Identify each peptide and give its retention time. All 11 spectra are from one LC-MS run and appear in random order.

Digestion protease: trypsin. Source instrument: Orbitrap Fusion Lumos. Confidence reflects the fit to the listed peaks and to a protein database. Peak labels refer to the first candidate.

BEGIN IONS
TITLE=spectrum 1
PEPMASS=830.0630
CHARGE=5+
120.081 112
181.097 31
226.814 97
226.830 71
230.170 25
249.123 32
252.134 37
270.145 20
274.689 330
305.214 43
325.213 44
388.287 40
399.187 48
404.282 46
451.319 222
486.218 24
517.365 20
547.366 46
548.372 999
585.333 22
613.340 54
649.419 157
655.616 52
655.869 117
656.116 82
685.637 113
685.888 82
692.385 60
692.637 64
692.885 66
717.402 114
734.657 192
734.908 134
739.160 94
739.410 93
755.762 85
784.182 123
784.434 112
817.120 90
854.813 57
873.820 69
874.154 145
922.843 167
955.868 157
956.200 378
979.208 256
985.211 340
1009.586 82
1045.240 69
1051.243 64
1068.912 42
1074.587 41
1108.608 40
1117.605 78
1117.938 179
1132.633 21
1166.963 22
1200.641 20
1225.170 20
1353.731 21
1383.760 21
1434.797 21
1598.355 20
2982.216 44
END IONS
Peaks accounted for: {"y1": 451.319, "y2": 548.372, "y2++": 274.689, "y3": 649.419, "y3++": 325.213, "b1": 404.282, "b2": 517.365, "b6": 1009.586, "b10": 1434.797, "b14++": 1132.633, "b16++": 1225.170, "b16+++": 817.120, "b17+++": 854.813, "b18+++": 873.820, "b19++": 1383.760, "b19+++": 922.843, "b20+++": 955.868, "b24+++": 1074.587, "b25+++": 1117.605, "internal-FT": 249.123, "internal-PTA-H2O": 252.134, "internal-PTA": 270.145, "internal-PTAE": 399.187, "immonium F": 120.081, "tag ion": 305.214, "b18+++ iso1": 874.154, "b20+++ iso1": 956.200, "b25+++ iso1": 1117.938}
Peptide call: [TMTpro]-VLLYTDGRPDK[TMTpro]PYHGQIGFVSPTAEFTPK[TMTpro], very strong, 99%
Retention time: 79.0 min

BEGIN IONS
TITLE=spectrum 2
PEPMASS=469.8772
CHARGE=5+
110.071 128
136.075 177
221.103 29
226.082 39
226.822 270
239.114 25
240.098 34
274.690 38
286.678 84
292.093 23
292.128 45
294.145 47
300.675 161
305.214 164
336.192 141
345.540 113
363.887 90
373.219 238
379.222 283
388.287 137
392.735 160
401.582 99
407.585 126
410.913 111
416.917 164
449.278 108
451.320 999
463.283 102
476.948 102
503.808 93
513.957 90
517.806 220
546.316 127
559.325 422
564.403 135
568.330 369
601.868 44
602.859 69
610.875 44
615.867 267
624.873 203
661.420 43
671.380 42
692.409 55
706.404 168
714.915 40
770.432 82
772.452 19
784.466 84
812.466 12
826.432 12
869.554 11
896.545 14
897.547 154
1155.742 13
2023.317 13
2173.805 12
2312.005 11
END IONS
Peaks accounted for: {"y1": 451.320, "y2": 564.403, "b2": 463.283, "b3++": 300.675, "b4": 671.380, "b4++": 336.192, "b5": 784.466, "b5++": 392.735, "b6": 897.547, "b6++": 449.278, "b7++": 517.806, "b7+++": 345.540, "b8++": 568.330, "b8+++": 379.222, "b9++": 624.873, "b9+++": 416.917, "b10++": 706.404, "b11++": 770.432, "b11+++": 513.957, "y3-NH3": 661.420, "y10-H2O++": 772.452, "b8-H2O++": 559.325, "b9-H2O++": 615.867, "a6": 869.554, "internal-HT-H2O": 221.103, "internal-HT": 239.114, "internal-YQ": 292.128, "immonium H": 110.071, "immonium Y": 136.075, "tag ion": 305.214}
Peptide call: [TMTpro]-TGHALLHTLYQQNLK[TMTpro], very strong, 99%
Retention time: 61.0 min

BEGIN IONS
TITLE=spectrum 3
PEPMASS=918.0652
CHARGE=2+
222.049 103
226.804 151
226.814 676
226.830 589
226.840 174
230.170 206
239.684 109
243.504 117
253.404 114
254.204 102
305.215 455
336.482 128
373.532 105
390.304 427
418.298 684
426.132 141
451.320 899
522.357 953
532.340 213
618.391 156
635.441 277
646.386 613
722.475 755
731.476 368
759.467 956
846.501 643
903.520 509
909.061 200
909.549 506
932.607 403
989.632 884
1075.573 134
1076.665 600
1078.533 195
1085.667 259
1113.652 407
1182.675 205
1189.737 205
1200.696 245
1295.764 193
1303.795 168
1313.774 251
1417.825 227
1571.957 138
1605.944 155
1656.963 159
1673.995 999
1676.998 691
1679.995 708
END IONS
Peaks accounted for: {"y1": 451.320, "y2": 522.357, "y3": 635.441, "y4": 722.475, "y6": 932.607, "y7": 989.632, "y8": 1076.665, "y9": 1189.737, "y10": 1303.795, "y11": 1417.825, "b1": 418.298, "b2": 532.340, "b3": 646.386, "b4": 759.467, "b5": 846.501, "b6": 903.520, "b8": 1113.652, "b9": 1200.696, "b10": 1313.774, "b9-H2O": 1182.675, "b10-H2O": 1295.764, "a1": 390.304, "a3": 618.391, "a4": 731.476, "a8": 1085.667, "prec-H2O++": 909.061, "prec-NH3++": 909.549, "tag ion": 305.215}
Peptide call: [TMTpro]-LNNLSGPISIAK[TMTpro], very strong, 99%
Retention time: 76.2 min

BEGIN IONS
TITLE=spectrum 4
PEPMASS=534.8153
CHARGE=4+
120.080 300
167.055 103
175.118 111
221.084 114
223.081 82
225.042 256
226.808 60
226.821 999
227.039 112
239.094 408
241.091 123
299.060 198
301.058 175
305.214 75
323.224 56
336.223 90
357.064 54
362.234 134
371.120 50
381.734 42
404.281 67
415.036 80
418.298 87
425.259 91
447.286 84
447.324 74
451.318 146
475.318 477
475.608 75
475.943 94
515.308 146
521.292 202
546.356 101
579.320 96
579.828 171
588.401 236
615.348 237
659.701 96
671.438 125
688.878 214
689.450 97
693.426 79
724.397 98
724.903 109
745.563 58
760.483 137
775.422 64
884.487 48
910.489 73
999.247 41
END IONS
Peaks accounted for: {"y1": 175.118, "y3": 425.259, "y6++": 515.308, "y7++": 579.828, "y8++": 615.348, "y9++": 688.878, "y10++": 724.397, "b1": 362.234, "b2": 475.318, "b3": 588.401, "b4": 689.450, "b5": 760.483, "b4-H2O": 671.438, "a2": 447.324, "immonium F": 120.080, "tag ion": 305.214, "y10++ iso1": 724.903}
Peptide call: [TMTpro]-GLLTAFAEGK[TMTpro]DIHR, very strong, 99%
Retention time: 73.4 min

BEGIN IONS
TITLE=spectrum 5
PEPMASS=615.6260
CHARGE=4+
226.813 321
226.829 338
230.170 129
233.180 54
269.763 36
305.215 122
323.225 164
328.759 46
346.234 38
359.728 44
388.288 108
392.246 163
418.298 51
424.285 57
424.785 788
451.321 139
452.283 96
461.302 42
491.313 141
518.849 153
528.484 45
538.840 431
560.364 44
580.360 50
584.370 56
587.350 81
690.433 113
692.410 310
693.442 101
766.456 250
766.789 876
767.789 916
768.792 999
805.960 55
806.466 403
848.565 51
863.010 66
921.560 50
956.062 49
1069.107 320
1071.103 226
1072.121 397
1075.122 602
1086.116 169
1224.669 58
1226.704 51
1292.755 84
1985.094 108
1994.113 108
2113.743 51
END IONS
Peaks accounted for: {"y5": 848.565, "y5++": 424.785, "y7++": 538.840, "y9": 1292.755, "b1": 392.246, "b2": 491.313, "b4++": 518.849, "b5++": 584.370, "b7++": 692.410, "b9++": 806.466, "b10++": 863.010, "y4-NH3++": 359.728, "y8-H2O++": 587.350, "tag ion": 305.215}
Peptide call: [TMTpro]-SVIK[TMTpro]MTDLDLAGK[TMTpro]R, very strong, 99%
Retention time: 70.8 min

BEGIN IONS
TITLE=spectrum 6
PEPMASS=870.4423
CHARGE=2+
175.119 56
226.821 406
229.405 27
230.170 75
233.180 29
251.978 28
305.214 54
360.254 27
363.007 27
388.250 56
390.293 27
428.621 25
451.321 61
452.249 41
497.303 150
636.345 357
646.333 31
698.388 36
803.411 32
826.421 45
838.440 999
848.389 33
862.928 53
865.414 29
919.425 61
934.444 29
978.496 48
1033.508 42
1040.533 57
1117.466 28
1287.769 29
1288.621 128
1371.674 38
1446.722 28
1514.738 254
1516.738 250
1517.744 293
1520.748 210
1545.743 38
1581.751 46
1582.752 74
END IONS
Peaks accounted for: {"y1": 175.119, "y5": 636.345, "y7": 865.414, "y8": 978.496, "y10": 1288.621, "b1": 452.249, "y7-NH3": 848.389, "b6-CH4SO": 1040.533, "prec-CH4SO++": 838.440, "tag ion": 305.214}
Peptide call: [TMTpro]-M[Oxidation]YFLNDLNFSR, very strong, 99%
Retention time: 81.4 min

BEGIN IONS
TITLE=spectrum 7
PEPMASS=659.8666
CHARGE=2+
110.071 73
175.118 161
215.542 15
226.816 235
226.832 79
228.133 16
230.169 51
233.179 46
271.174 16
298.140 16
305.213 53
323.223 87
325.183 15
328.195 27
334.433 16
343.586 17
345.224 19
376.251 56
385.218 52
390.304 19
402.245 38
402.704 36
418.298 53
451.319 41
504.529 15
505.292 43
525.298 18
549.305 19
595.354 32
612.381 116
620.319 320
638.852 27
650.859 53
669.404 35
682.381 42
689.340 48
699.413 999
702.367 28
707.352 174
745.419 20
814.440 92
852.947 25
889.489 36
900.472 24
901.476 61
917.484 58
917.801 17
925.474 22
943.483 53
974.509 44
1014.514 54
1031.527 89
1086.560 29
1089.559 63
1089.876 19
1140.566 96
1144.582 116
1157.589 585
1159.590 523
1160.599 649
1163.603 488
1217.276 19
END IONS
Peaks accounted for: {"y1": 175.118, "y3": 345.224, "y4": 402.245, "y6": 612.381, "y7": 699.413, "y8": 814.440, "y9": 943.483, "b1": 376.251, "b2": 505.292, "b3": 620.319, "b4": 707.352, "b6": 917.484, "b7": 974.509, "b8": 1031.527, "y2-NH3": 271.174, "y3-NH3": 328.195, "y4-NH3": 385.218, "y6-NH3": 595.354, "y7-NH3": 682.381, "y9-H2O": 925.474, "b4-H2O": 689.340, "a6": 889.489, "prec-H2O++": 650.859, "internal-LGG": 228.133, "tag ion": 305.213}
Peptide call: [TMTpro]-AEDSPLGGLR, very strong, 99%
Retention time: 55.7 min

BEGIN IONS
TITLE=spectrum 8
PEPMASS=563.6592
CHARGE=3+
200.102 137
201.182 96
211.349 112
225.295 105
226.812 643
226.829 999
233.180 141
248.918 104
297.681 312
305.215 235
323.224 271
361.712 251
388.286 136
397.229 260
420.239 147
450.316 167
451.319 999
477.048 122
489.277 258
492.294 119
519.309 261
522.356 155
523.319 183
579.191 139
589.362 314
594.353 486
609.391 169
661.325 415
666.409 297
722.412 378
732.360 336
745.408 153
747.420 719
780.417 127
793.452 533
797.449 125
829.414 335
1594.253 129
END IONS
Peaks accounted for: {"y1": 451.319, "y2": 522.356, "y3": 609.391, "y4": 666.409, "y5": 797.449, "b2": 523.319, "b3": 594.353, "b4": 722.412, "b5": 793.452, "y5-NH3": 780.417, "tag ion": 305.215}
Peptide call: [TMTpro]-FAAQAVMGSAK[TMTpro], very strong, 99%
Retention time: 67.0 min

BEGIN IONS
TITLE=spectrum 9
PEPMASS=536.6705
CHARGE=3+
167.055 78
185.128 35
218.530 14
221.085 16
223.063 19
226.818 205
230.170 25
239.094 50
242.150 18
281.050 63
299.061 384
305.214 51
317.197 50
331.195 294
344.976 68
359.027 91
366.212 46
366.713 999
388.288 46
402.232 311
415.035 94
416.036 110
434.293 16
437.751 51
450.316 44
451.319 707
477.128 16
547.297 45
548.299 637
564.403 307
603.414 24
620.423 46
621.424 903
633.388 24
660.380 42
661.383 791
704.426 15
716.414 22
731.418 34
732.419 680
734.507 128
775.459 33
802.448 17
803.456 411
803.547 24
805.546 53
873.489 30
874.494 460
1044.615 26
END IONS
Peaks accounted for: {"y1": 451.319, "y2": 564.403, "y3": 621.424, "y4": 734.507, "y5": 805.546, "b3": 548.299, "b4": 661.383, "b5": 732.419, "b6": 803.456, "b7": 874.494, "y1-NH3": 434.293, "y3-H2O": 603.414, "a4": 633.388, "a5": 704.426, "a6": 775.459, "internal-IA": 185.128, "internal-AIG": 242.150, "tag ion": 305.214}
Peptide call: [TMTpro]-AGDIAAAIGLK[TMTpro], very strong, 99%
Retention time: 82.0 min

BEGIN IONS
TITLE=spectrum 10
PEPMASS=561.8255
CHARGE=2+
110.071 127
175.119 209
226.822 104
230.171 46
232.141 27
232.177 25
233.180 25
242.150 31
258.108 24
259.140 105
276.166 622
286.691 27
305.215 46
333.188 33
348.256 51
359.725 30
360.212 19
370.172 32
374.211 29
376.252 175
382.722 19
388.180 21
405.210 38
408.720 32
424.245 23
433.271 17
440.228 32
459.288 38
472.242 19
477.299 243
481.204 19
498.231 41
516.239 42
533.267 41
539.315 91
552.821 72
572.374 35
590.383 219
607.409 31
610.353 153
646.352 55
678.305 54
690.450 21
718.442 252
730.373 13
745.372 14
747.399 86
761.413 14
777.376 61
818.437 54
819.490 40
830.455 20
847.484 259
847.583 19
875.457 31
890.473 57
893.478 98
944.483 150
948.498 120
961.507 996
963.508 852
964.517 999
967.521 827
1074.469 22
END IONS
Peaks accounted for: {"y1": 175.119, "y2": 276.166, "y3": 405.210, "y4": 533.267, "y5": 646.352, "y6": 747.399, "b1": 376.252, "b2": 477.299, "b3": 590.383, "b4": 718.442, "b5": 847.484, "y2-NH3": 259.140, "y3-NH3": 388.180, "y4-NH3": 516.239, "y6-NH3": 730.373, "b2-H2O": 459.288, "b3-H2O": 572.374, "b5-NH3": 830.455, "a1": 348.256, "a4": 690.450, "a5": 819.490, "prec-H2O++": 552.821, "internal-TLQE": 472.242, "tag ion": 305.215}
Peptide call: [TMTpro]-ATLQETR, very strong, 99%
Retention time: 34.1 min

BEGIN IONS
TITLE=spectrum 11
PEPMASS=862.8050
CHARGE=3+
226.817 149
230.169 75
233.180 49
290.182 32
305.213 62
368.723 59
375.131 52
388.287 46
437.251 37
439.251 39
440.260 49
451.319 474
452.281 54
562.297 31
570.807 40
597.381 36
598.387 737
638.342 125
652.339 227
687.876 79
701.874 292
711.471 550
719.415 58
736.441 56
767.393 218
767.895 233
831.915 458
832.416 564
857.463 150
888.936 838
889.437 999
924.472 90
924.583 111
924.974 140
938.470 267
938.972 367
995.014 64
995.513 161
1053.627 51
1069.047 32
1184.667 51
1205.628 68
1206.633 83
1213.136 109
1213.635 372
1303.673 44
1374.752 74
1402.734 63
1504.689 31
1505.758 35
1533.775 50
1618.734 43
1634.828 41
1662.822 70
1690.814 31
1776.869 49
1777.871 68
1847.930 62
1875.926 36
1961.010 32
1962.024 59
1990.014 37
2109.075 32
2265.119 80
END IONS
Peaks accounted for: {"y1": 451.319, "y2": 598.387, "y3": 711.471, "y5": 924.583, "y6": 1053.627, "y7": 1184.667, "b1": 452.281, "b3": 736.441, "b3++": 368.723, "b7++": 570.807, "b8": 1303.673, "b8++": 652.339, "b9": 1402.734, "b9++": 701.874, "b10": 1533.775, "b10++": 767.393, "b11": 1662.822, "b11++": 831.915, "b12": 1776.869, "b12++": 888.936, "b13": 1875.926, "b13++": 938.470, "b14++": 995.014, "y14-NH3++": 995.513, "b3-NH3": 719.415, "b7-NH3++": 562.297, "a9": 1374.752, "a11": 1634.828, "a13": 1847.930, "internal-MEN": 375.131, "tag ion": 305.213, "b10++ iso1": 767.895, "b11++ iso1": 832.416, "b12++ iso1": 889.437, "b13++ iso1": 938.972, "b12 iso1": 1777.871}
Peptide call: [TMTpro]-FQRPYGSYVMENVLFK[TMTpro], very strong, 99%
Retention time: 84.0 min